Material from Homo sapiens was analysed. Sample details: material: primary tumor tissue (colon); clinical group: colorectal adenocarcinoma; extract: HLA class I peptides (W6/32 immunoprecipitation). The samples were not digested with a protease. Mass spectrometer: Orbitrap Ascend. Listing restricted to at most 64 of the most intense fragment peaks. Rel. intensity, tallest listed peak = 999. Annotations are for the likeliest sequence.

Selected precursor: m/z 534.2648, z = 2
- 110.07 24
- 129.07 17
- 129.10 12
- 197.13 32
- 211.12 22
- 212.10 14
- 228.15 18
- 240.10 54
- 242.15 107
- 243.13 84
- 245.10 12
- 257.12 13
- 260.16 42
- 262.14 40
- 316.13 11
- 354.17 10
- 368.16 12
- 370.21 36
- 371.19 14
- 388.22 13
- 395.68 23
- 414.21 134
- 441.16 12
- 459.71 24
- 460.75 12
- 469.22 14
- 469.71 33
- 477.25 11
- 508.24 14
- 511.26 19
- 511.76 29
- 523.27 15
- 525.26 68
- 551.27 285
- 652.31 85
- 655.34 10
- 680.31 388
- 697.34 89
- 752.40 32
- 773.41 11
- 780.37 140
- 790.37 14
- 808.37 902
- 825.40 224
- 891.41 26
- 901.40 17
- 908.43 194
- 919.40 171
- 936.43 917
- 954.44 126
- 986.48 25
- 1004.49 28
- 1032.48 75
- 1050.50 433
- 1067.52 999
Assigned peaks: 260.16 y_2 +QI; 388.22 y_3 +Q; 228.15 b_2 +AR; 414.21 b_4 +AD; 551.27 b_5 +H; 680.31 b_6 +E; 808.37 b_7 +Q; 936.43 b_8 +Q; 242.15 y_2-H2O; 243.13 y_2-NH3; 370.21 y_3-H2O; 371.19 y_3-NH3; 211.12 b_2-NH3; 790.37 b_7-H2O; 395.68 b_7-H2O 2+; 919.40 b_8-NH3; 459.71 b_8-H2O 2+; 523.27 a_5; 652.31 a_6; 780.37 a_7; 908.43 a_8; 525.26 precursor-H2O 2+; 1067.52 precursor; 257.12 QQ internal; 110.07 imm(H)
Call: ARADHEQQI (very high)
Modified residues: none
Molecular formula: C43H70N16O16
Explained intensity: 76%
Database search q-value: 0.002
Organism: Homo sapiens
Precursor neutral mass: 1066.515 Da